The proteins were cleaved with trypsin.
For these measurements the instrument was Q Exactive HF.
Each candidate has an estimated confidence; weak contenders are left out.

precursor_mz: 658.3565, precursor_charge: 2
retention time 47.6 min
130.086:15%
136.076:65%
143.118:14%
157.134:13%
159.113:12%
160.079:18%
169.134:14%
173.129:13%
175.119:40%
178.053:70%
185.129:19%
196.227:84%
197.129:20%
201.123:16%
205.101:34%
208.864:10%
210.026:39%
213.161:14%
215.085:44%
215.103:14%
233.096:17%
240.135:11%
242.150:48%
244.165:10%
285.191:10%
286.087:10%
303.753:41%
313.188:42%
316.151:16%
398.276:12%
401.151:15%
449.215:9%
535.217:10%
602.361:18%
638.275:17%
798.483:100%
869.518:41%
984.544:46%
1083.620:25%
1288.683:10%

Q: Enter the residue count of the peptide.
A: It has 13 residues.

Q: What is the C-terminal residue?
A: R, that is, arginine.

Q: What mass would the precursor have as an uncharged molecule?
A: Neutral mass = 2 × (m/z − 1.00728) = 1314.698 Da.

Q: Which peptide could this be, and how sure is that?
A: MTVDAPVGSVALR, firm, 99%

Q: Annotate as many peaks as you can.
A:
175.12 → y1
602.36 → y6
798.48 → y8
869.52 → y9
984.54 → y10
1083.62 → y11
233.10 → b2
215.09 → b2-H2O
205.10 → a2
316.15 → int. TVD

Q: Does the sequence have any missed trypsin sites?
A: The peptide contains none.

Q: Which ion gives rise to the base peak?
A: Ion y8 is the peak at m/z 798.483: the last 8 residues (PVGSVALR), charge 1+.

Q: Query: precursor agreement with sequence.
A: The computed m/z is 658.3556; the error is therefore +1.4 ppm.